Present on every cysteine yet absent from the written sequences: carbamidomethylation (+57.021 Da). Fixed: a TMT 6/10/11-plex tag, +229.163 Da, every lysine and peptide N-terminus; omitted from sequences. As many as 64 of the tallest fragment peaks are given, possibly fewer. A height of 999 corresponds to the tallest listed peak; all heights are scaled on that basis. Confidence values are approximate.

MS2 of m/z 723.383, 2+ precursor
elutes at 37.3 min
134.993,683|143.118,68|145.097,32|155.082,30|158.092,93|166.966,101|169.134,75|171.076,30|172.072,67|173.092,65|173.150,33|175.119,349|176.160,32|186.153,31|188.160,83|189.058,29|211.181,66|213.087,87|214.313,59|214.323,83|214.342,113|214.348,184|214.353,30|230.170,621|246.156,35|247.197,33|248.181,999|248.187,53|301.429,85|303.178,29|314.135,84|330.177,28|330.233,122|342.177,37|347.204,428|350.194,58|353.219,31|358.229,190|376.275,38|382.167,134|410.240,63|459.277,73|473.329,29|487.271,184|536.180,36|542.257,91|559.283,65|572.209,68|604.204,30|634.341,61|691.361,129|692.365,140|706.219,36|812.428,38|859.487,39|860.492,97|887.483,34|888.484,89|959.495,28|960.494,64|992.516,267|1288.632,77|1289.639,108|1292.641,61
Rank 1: QEFGPVPDTAR
P(correct): 0.99
Explained intensity: 37%; Backbone bonds with an ion: 8 of 10; From protein: Aconitate hydratase, mitochondrial (Aco2, Q99KI0); Position in protein: 638-648; Precursor neutral mass: 1444.751 Da; Peptide ends: one end was not made by the enzyme
Fragment matches: y1-NH3 158.092, y1 175.119, tag ion 230.170, y2 246.156, int PDT 314.135, y3-NH3 330.177, a1 330.233, y3 347.204, b1 358.229, a2 459.277, b2 487.271, y5-NH3 542.257, y5 559.283, b3 634.341, b4 691.361, y8 812.428, a6 859.487, b6 887.483, y9 959.495

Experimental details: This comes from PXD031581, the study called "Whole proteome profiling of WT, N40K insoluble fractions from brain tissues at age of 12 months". Derived from Mus musculus. Protein digestion was performed with trypsin. Instrument = Q Exactive HF; fragmentation = HCD.